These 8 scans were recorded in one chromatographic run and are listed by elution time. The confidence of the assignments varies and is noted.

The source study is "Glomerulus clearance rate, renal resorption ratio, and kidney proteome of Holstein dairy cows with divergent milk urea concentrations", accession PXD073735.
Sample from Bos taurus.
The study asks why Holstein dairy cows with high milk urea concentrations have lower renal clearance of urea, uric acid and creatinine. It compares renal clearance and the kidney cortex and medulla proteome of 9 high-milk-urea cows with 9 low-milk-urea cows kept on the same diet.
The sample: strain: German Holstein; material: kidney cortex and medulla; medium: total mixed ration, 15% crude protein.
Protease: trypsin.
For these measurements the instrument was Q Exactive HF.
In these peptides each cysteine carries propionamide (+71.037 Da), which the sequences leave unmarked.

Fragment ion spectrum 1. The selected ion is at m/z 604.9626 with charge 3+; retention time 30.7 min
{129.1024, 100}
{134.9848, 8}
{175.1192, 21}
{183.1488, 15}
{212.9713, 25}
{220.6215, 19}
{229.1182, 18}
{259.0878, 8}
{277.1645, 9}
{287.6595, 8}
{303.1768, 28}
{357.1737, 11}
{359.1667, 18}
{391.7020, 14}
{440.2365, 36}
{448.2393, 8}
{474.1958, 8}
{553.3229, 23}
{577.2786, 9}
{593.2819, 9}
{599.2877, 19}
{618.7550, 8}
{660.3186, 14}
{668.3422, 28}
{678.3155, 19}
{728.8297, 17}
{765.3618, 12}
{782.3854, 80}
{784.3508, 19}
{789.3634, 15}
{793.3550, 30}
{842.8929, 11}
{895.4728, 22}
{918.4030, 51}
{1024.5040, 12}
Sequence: KVETSDEEINDLHQR (0.99)
Mods: none
Bond coverage: 13 of 14
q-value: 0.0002
Order not fixed by the main ion series: S5-D6
Fragment annotation: y1+ 175.1192, y3++ 220.6215, internal-VE 229.1182, y4++ 277.1645, y2+ 303.1768, internal-EIN 357.1737, y6++ 391.7020, y3+ 440.2365, y7++ 448.2393, y4+ 553.3229, y9++ 577.2786, precursor-NH3+++ 599.2877, b6+ 660.3186, y5+ 668.3422, y11++ 678.3155, y12++ 728.8297, y6-NH3+ 765.3618, y6+ 782.3854, y13-H2O++ 784.3508, b7+ 789.3634, y13++ 793.3550, y14++ 842.8929, y7+ 895.4728, b8+ 918.4030, y8+ 1024.5040

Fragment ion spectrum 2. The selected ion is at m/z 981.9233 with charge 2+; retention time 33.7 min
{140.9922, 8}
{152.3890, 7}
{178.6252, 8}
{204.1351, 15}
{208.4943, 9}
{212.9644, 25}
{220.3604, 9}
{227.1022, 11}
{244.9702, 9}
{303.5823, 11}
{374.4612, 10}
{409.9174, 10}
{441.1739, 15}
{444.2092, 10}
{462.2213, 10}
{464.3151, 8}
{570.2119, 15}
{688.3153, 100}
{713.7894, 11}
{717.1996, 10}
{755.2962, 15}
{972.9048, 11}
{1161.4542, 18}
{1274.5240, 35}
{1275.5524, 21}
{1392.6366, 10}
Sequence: SSEHENAYENIPEEEGK via the M+1 peak (0.90)
Mods: none
Bond coverage: 7 of 16
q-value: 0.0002
Order not fixed by the main ion series: S1-H4, N6-A7, Y8-N10, P12-E13, G16-K17
Fragment annotation: y2+ 204.1351, internal-PE 227.1022, b4+ 441.1739, y4-H2O+ 444.2092, y4+ 462.2213, b5+ 570.2119, y6+ 688.3153, b7+ 755.2962, precursor-NH3++ 972.9048, b10+ 1161.4542, b11+ 1274.5240, y12+ 1392.6366

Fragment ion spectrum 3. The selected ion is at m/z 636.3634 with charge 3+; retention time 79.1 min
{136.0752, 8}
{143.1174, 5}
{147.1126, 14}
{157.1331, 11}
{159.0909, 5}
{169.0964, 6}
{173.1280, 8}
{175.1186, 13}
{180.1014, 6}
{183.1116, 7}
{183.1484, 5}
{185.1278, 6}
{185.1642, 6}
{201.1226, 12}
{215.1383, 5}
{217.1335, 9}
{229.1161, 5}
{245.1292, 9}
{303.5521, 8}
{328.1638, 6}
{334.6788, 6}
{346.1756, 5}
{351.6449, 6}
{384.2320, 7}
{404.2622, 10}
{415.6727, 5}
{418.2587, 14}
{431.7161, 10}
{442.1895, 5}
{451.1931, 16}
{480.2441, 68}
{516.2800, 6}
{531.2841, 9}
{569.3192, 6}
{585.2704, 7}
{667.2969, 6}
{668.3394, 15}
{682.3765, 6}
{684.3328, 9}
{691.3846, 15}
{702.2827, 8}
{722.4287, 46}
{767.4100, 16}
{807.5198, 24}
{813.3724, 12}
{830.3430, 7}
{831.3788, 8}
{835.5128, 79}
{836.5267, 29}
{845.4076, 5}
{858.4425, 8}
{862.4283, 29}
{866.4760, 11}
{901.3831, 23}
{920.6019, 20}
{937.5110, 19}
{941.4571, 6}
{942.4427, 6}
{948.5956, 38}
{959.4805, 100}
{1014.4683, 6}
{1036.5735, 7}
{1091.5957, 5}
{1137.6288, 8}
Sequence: INRPALGILPPENFVEK (0.90)
Mods: none
Bond coverage: 6 of 16
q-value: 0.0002
Order not fixed by the main ion series: I1-R3, P4-G7, P11-E16
Fragment annotation: y1+ 147.1126, internal-AL-CO 157.1331, internal-PA 169.0964, internal-AL 185.1278, internal-VE-CO 201.1226, internal-VE 229.1161, b3+ 384.2320, b8++ 418.2587, y7++ 431.7161, y8++ 480.2441, internal-PPENFV 684.3328, b7+ 722.4287, a8+ 807.5198, b8+ 835.5128, y7-NH3+ 845.4076, y7+ 862.4283, a9+ 920.6019, b9+ 948.5956, y8+ 959.4805

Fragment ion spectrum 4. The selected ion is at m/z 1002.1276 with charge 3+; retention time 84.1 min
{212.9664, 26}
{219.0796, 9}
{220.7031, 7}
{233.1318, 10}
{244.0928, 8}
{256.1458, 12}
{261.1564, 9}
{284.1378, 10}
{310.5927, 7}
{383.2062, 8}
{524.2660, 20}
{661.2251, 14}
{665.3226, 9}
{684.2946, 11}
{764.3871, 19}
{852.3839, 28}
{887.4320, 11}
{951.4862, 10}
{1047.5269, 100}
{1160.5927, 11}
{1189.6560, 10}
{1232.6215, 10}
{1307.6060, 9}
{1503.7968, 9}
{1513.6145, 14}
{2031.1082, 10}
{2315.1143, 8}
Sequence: FGDYQQLCNEQDLAM(+15.99)LPWVQEFNK via the M+1 peak (0.85)
Mods: oxidation on M15
Bond coverage: 6 of 23
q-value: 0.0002
Order not fixed by the main ion series: F1-L7, C8-M15, P17-W18, Q20-F22, N23-K24
Fragment annotation: internal-AM(+15.99) 219.0796, internal-NE 244.0928, internal-PW-CO 256.1458, y2+ 261.1564, internal-PW 284.1378, internal-PWV 383.2062, y8++ 524.2660, y5+ 665.3226, y6+ 764.3871, b7+ 852.3839, y8+ 1047.5269, y9+ 1160.5927

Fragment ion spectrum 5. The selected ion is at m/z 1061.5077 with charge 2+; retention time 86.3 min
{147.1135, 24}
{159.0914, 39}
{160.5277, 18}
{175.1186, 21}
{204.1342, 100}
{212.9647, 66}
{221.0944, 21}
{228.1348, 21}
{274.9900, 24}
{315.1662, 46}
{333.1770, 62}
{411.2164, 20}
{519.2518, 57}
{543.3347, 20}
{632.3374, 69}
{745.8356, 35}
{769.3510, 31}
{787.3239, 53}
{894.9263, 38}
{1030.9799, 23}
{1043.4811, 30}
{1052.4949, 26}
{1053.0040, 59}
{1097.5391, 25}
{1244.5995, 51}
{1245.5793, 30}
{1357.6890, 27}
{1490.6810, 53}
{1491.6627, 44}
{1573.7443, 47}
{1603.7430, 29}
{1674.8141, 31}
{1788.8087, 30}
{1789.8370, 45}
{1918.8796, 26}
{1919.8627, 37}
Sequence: YGINTTDIFQTVDLWEGK with a sodium ion in place of a proton (+21.982 Da) (unlocalised) (0.90)
Fragment annotation: y1+ 147.1135, immonium W 159.0914, y2+ 204.1342, b2+ 221.0944, internal-IN 228.1348, y3-H2O+ 315.1662, y3+ 333.1770, y4+ 519.2518, y5+ 632.3374, y6+ 769.3510, y15++ 894.9263, precursor-H2O++ 1052.4949, precursor-NH3++ 1053.0040, y9+ 1097.5391, y10+ 1244.5995, y11+ 1357.6890, b13+ 1490.6810, y13+ 1573.7443, b14+ 1603.7430, y14+ 1674.8141, y15+ 1788.8087, b15+ 1789.8370, b16+ 1918.8796

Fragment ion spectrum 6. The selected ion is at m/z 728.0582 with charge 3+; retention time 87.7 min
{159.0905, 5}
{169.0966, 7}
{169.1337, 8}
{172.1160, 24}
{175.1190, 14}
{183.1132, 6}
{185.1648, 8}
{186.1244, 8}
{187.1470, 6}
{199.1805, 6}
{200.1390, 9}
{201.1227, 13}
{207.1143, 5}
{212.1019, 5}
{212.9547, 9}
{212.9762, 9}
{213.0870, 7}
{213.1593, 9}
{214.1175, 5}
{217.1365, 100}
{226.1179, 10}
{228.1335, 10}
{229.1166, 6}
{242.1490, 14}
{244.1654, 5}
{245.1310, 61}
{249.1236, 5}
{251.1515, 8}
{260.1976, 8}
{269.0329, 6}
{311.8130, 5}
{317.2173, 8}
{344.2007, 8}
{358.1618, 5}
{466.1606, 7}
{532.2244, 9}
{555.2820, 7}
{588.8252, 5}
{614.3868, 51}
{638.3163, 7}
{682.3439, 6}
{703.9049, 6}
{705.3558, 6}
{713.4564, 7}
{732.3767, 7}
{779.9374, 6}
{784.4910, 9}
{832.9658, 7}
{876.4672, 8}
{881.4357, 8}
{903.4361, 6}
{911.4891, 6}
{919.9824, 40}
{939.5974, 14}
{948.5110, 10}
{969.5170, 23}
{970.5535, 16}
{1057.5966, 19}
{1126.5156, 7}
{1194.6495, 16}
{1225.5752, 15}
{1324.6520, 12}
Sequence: MLVSSE(+14.02)DVLHSWAVPSLGLK (0.80); or MLVSSED(+14.02)VLHSWAVPSLGLK (0.05)
Fragment annotation, taking the likeliest candidate: immonium W 159.0905, internal-SL-H2O 183.1132, internal-LV-CO 185.1648, internal-SL 201.1227, internal-LV 213.1593, a2+ 217.1365, b2+ 245.1310, internal-LH 251.1515, y2+ 260.1976, y3+ 317.2173, b3+ 344.2007, internal-E(+14.02)DV 358.1618, y11-H2O++ 588.8252, y6+ 614.3868, y13++ 703.9049, y7+ 713.4564, y8+ 784.4910, y15++ 832.9658, y16++ 876.4672, y17-NH3++ 911.4891, y17++ 919.9824, y18++ 969.5170, y9+ 970.5535, y10+ 1057.5966, y11+ 1194.6495

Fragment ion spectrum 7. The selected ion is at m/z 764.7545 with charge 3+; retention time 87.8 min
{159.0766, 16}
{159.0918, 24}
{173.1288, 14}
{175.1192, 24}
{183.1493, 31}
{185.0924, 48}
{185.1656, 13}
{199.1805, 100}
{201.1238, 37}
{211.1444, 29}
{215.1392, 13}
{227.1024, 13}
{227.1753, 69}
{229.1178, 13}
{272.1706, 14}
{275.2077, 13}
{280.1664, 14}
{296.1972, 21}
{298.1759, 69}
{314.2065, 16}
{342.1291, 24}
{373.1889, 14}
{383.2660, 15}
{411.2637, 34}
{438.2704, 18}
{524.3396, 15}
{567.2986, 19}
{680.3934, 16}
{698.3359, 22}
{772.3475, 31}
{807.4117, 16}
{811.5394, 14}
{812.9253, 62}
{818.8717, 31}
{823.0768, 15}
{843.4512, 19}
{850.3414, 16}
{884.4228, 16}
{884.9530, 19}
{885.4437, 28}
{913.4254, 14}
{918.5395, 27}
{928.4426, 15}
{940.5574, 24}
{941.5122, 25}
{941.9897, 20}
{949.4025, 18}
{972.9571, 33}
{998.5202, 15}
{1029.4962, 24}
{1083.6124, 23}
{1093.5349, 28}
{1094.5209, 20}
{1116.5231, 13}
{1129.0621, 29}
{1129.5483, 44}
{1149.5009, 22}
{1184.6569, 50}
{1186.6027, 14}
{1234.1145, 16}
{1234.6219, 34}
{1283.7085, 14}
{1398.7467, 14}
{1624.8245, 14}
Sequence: SPIILGSPEDVTE(+14.02)FLEIYKK (0.90)
Mods: methylation on E13
Bond coverage: 13 of 19
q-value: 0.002
Order not fixed by the main ion series: S1-P2, G6-S7, P8-E9, F14-L15, E16-I17
Fragment annotation: b2+ 185.0924, y2+ 275.2077, b3-H2O+ 280.1664, b3+ 298.1759, internal-PED 342.1291, a4+ 383.2660, b4+ 411.2637, y3+ 438.2704, b5+ 524.3396, y5+ 680.3934, y13++ 812.9253, y15++ 884.9530, y7+ 940.5574, y16++ 941.5122, y8+ 1083.6124, y9+ 1184.6569, y10+ 1283.7085, y11+ 1398.7467, y13+ 1624.8245

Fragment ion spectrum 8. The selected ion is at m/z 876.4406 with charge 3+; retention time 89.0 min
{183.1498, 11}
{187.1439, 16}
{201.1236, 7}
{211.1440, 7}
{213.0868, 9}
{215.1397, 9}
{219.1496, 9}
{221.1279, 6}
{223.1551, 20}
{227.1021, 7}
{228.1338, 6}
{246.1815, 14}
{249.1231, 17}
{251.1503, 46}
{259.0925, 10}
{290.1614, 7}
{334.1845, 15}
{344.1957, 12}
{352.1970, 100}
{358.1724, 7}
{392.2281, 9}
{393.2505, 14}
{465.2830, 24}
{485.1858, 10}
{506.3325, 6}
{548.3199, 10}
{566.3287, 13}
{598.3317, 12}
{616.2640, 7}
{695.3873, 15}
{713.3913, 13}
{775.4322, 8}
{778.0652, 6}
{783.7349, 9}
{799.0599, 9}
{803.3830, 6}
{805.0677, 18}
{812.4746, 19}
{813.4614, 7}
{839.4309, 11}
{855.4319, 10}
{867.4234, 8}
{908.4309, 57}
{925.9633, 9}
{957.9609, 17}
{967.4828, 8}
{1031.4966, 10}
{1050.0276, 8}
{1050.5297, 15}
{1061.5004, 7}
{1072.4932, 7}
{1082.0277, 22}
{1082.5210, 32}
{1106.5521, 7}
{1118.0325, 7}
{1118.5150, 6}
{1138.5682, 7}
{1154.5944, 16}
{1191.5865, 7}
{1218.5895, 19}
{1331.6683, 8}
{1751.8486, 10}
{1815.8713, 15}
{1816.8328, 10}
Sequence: TIHLTFVPDE(+14.02)EIGGHQGM(+15.99)ELFVK (0.40); or TIHLTFVPDEE(+14.02)IGGHQGM(+15.99)ELFVK (0.40)
Fragment annotation, taking the likeliest candidate: a2+ 187.1439, internal-PD 213.0868, b2+ 215.1397, internal-TF-CO 221.1279, internal-IH-CO 223.1551, internal-IGG 228.1338, y2+ 246.1815, internal-TF 249.1231, internal-IH 251.1503, internal-DE(+14.02) 259.0925, b3-H2O+ 334.1845, internal-FVP 344.1957, b3+ 352.1970, y3+ 393.2505, b4+ 465.2830, internal-PDE(+14.02)E 485.1858, y4+ 506.3325, b5-H2O+ 548.3199, b5+ 566.3287, b6-H2O+ 695.3873, b6+ 713.3913, y7-CH4SO+ 775.4322, y21+++ 805.0677, b7+ 812.4746, y7+ 839.4309, y16++ 908.4309, y17-CH4SO++ 925.9633, y17++ 957.9609, y8+ 967.4828, y18++ 1031.4966, y19-CH4SO++ 1050.0276, y19-CH4SO++ M+1 1050.5297, b19++ 1061.5004, y19++ 1082.0277, y19++ M+1 1082.5210, b20++ 1118.0325, y20++ 1138.5682, y11-CH4SO+ 1154.5944, b21++ 1191.5865, y11+ 1218.5895, y12+ 1331.6683, y16-CH4SO+ 1751.8486, y16+ 1815.8713